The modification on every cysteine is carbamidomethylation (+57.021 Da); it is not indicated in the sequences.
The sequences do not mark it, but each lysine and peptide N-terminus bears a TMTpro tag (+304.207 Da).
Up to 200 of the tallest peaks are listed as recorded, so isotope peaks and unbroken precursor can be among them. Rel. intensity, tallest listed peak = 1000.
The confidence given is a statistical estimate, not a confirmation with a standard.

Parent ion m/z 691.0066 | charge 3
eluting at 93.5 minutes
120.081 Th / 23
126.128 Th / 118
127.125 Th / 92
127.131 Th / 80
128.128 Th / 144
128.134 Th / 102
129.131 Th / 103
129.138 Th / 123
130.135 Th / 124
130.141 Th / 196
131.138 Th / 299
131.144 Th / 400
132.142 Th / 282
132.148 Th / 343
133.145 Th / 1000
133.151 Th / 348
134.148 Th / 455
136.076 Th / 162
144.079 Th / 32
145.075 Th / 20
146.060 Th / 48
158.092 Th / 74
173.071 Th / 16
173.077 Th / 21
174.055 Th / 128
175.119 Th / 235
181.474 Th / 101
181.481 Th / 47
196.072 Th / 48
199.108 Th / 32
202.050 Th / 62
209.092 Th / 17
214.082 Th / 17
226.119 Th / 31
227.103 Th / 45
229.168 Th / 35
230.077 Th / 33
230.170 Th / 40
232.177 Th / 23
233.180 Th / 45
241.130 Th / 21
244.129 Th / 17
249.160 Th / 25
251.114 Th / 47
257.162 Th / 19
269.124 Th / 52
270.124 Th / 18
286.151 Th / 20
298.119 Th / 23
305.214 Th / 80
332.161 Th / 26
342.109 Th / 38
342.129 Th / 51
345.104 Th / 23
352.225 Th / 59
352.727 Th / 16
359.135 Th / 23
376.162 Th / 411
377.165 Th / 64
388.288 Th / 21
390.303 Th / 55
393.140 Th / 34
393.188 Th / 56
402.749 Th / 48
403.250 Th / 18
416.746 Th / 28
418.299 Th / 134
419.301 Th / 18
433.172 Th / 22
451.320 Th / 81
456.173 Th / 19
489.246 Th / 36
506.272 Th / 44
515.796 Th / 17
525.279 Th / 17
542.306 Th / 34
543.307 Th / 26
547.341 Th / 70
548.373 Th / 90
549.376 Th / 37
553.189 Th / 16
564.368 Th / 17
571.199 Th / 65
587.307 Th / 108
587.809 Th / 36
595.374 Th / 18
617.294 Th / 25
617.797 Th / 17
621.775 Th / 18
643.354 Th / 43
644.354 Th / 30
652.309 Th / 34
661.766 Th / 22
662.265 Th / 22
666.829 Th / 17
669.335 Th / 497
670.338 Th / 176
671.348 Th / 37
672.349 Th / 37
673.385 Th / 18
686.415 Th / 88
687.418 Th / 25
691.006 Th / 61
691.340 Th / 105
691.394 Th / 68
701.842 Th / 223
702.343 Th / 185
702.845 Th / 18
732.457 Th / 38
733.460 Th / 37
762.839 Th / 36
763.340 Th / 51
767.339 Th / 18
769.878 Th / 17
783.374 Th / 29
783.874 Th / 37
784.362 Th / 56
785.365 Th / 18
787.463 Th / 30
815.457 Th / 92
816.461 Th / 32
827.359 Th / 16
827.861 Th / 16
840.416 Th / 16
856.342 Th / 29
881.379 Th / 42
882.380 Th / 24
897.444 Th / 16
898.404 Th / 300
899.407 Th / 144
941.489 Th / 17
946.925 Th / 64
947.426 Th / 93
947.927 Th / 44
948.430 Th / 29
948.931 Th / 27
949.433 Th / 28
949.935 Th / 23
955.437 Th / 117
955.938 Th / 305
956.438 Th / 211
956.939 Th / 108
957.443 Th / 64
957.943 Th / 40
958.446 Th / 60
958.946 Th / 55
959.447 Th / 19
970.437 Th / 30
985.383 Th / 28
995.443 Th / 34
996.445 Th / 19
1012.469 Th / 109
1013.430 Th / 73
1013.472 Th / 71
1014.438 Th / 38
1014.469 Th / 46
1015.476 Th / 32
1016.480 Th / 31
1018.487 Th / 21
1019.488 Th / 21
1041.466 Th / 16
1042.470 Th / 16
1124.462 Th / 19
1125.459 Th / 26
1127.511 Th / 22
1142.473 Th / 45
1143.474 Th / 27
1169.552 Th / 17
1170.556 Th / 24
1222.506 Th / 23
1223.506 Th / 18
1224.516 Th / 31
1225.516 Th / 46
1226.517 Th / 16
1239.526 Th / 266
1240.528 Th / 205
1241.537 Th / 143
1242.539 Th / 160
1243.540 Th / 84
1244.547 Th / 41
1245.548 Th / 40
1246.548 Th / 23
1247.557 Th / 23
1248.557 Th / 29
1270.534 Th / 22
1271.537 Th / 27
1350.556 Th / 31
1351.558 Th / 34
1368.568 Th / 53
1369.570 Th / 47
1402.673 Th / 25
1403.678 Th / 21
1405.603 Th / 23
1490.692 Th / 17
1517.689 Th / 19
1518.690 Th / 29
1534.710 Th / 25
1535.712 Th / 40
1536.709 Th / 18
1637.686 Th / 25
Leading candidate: IEREPEDNDYLW[Dioxidation]R
Reliability: 90%
PTMs: dioxidation on W12; Chemical formula: C84[13C]7H136N22[15N]2O31; Mass error: +0.0 ppm; Share of listed intensity explained: 69%; Bond coverage: 12 of 12; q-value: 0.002; Order not shown by the fragments: none
What each peak is: y1 175.119, y2 393.188, y3 506.272, y4 669.335, y5 784.362, y6 898.404, y7 1013.430, y8 1142.473, y9 1239.526, y10 1368.568, y11^2 762.839, y12^2 827.359, b1 418.299, b2 547.341, b3^2 352.225, b4^2 416.746, b7^2 587.307, b9 1402.673, b9^2 701.842, b10^2 783.374, y1-17 158.092, y2-17 376.162, y3-17 489.246, y4-17 652.309, y5-17 767.339, y6-17 881.379, y8-18 1124.462, y9-17 1222.506, y10-18 1350.556, b3-17 686.415, b4-17 815.457, a1 390.303, precursor^3 691.006, internal EP-28 199.108, internal EP-18 209.092, internal EP 227.103, internal DN 230.077, internal ER 286.151, internal LW[Dioxidation] 332.161, internal PED 342.129, internal DND 345.104, internal NDY 393.140, internal PEDN 456.173, internal PEDND 571.199, imm(Y) 136.076, cleaved tag 305.214, reporter ion 126.128, reporter ion 127.125, reporter ion 127.131, reporter ion 128.128, reporter ion 128.134, reporter ion 129.131, reporter ion 129.138, reporter ion 130.135, reporter ion 130.141, reporter ion 131.138, reporter ion 131.144, reporter ion 132.142, reporter ion 132.148, reporter ion 133.145, reporter ion 133.151, reporter ion 134.148, b3^2+i 352.727, y2-17+i 377.165, b1+i 419.301, b7^2+i 587.809, y4+i 670.338, y4+2i 671.348, b3-17+i 687.418, precursor^3+i 691.340, b9^2+i 702.343, b9^2+2i 702.845, y11^2+i 763.340, b10^2+i 783.874, y5+i 785.365, b4-17+i 816.461, y12^2+i 827.861, y6-17+i 882.380, y6+i 899.407, y7+i 1014.438, y8-18+i 1125.459, y8+i 1143.474, y9-17+i 1223.506, y9+i 1240.528, y9+2i 1241.537, y9+3i 1242.539, y10-18+i 1351.558, y10+i 1369.570, b9+i 1403.678

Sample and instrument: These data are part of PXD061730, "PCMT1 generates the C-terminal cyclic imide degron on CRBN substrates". Species in the dataset: Homo sapiens and Mus musculus. Sample conditions: run type: fraction series; material: hippocampus; tmt channels: wild type and Crbn knockout mice (4 each); fraction: 14. The digesting enzyme was trypsin. Mass spectrometer Orbitrap Eclipse, fragmentation HCD.